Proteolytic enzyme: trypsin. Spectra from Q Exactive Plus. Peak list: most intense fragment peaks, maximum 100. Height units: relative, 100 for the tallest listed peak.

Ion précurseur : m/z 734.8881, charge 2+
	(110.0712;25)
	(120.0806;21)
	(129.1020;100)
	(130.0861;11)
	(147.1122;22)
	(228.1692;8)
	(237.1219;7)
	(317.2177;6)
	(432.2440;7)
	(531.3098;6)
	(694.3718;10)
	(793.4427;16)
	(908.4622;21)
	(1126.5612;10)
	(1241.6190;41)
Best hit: VKDFAN(deam)VYVDAVK, firm
Molecular formula: C68H105N15O21 | Theoretical neutral mass: 1467.7609 Da | Error: +0.5 ppm | Precursor neutral mass: 1467.762 Da | Order taken from the database: V1-K2, F4-A5, A11-V12
Interpreted peaks:
129.1020: y1-H2O
147.1122: y1
120.0806: imm. F
908.4622: y8
793.4427: y7
130.0861: y1-NH3
694.3718: y6
1126.5612: y10
228.1692: b2
432.2440: y4
531.3098: y5
317.2177: y3